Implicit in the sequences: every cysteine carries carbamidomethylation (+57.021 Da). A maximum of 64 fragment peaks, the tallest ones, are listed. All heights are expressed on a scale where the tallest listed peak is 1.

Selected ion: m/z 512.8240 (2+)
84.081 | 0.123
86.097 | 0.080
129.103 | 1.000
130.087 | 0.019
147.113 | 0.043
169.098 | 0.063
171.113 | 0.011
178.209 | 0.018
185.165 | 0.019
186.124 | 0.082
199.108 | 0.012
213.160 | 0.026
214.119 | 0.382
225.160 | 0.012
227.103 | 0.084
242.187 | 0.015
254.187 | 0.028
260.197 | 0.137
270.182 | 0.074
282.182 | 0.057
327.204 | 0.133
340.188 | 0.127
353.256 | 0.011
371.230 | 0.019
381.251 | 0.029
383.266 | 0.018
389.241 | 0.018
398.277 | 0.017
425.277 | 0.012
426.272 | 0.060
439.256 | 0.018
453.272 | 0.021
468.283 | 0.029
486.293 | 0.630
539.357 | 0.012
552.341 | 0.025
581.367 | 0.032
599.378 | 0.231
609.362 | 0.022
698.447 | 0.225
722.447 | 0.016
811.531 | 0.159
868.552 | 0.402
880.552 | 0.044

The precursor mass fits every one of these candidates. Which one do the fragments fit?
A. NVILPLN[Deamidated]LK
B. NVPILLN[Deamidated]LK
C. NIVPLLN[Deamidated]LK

The peptide is NVILPLN[Deamidated]LK (A). Compare the matched b and y ions: 6 for A, 4 for B and 4 for C.

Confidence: confident, 99%
Explained peaks:
y1	147.113
y2	260.197
y6	698.447
y7	811.531
b2	214.119
b3	327.204
y1-H2O	129.103
y1-NH3	130.087
y2-H2O	242.187
a2	186.124
internal-LPLN[Deamidated]	439.256
Imm-K-NH3	84.081
Imm-L/I	86.097